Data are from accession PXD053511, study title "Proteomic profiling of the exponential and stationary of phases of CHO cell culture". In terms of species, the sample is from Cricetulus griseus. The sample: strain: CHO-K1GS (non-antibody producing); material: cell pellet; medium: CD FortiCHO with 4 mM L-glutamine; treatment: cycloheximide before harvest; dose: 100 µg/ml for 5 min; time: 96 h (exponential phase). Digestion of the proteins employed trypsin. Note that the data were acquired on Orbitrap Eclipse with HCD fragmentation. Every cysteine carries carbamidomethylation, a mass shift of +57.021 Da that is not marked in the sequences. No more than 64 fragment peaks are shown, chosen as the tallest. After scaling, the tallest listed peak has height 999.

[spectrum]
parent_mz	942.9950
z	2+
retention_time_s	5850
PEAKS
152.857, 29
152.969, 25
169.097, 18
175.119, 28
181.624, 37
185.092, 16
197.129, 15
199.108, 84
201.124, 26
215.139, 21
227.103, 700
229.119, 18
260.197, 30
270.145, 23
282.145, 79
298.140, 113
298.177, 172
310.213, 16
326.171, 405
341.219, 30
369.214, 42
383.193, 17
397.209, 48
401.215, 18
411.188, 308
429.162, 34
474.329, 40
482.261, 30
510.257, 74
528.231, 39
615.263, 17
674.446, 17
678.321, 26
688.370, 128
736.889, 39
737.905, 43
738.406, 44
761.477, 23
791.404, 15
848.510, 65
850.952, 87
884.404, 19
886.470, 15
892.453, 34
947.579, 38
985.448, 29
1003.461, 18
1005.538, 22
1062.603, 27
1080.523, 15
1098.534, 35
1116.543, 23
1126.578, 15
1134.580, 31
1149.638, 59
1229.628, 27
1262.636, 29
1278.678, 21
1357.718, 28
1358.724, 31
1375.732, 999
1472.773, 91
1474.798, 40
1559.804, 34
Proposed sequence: [+42.0106]-AAPEVPESDVSSSITLLK (prob. 99%)
Calculated monoisotopic mass: 1883.9728 Da | Mass error: +1.4 ppm | Matched intensity: 80% | Cleavages seen: 14 of 17 | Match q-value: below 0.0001 | Residues the ladder does not order: S13-I14, T15-L16, L17-K18
Interpreted peaks: 1375.732 (y13), 227.103 (internal PE), 326.171 (internal PEV), 411.188 (b4), 688.370 (y13++), 298.140 (internal APE), 850.952 (y16++), 199.108 (internal PE-CO), 282.145 (b3), 510.257 (b5), 848.510 (y8), 1149.638 (y11), 397.209 (internal APEV), 738.406 (y14++ M+1), 737.905 (y14++), 474.329 (y4), 1474.798 (y14), 528.231 (internal PESDV), 947.579 (y9), 429.162 (internal PESD), 1358.724 (y13-H2O M+1), 260.197 (y2), 482.261 (a5), 1357.718 (y13-H2O), 1062.603 (y10), 201.124 (internal SI), 761.477 (y7), 215.139 (internal IT), 1278.678 (y12), 169.097 (internal AP), 229.119 (internal EV), 615.263 (internal PESDVS), 674.446 (y6), 383.193 (a4), 185.092 (b2), 197.129 (internal VP), 886.470 (y17++)